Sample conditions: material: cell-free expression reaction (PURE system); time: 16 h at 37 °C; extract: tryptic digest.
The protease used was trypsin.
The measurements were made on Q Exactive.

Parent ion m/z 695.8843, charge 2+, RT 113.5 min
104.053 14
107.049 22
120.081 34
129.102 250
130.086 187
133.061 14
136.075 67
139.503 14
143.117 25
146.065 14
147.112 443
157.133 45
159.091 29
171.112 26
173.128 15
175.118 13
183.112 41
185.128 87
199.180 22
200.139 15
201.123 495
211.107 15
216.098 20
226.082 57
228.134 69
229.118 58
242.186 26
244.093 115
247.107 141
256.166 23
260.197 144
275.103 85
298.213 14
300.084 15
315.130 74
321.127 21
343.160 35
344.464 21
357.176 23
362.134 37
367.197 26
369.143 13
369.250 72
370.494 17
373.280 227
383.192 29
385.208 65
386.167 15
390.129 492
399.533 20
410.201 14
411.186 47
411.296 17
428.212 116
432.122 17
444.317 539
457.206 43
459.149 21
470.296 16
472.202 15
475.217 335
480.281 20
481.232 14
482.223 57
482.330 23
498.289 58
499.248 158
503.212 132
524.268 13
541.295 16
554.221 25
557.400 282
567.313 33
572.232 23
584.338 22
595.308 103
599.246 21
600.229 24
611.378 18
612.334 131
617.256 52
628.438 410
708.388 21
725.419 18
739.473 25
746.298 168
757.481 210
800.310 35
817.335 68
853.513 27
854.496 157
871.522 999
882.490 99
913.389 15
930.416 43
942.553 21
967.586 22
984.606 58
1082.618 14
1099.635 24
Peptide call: QYDINEAIALLK (0.99)
Modifications: none; Chemical formula: C63H103N15O20; Calculated mass: 1389.7504 Da; Precursor mass error: +2.6 ppm; Bond coverage: 10 of 11; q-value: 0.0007; Protein: Large ribosomal subunit protein uL1 (rplA, P0A7L2); Neutral mass: 1389.754 Da; Residues the ladder does not order: Q1-Y2
Annotation: 147.11 = y1, 260.20 = y2, 373.28 = y3, 444.32 = y4, 557.40 = y5, 628.44 = y6, 757.48 = y7, 871.52 = y8, 984.61 = y9, 1099.64 = y10, 129.10 = y1-18, 130.09 = y1-17, 242.19 = y2-18, 739.47 = y7-18, 853.51 = y8-18, 854.50 = y8-17, 967.59 = y9-17, 275.10 = b2-17, 390.13 = b3-17, 503.21 = b4-17, 617.26 = b5-17, 746.30 = b6-17, 817.34 = b7-17, 930.42 = b8-17, 157.13 = int AI-28, 185.13 = int AI, 200.14 = int IN-28, 201.12 = int DI-28, 216.10 = int NE-28, 226.08 = int NE-18, 228.13 = int IN, 229.12 = int DI, 244.09 = int NE, 256.17 = int AIA, 298.21 = int IAL, 315.13 = int NEA, 343.16 = int DIN, 357.18 = int INE, 369.25 = int AIAL, 385.21 = int EAIA, 411.30 = int IALL, 428.21 = int INEA, 472.20 = int DINE, 136.08 = Y immonium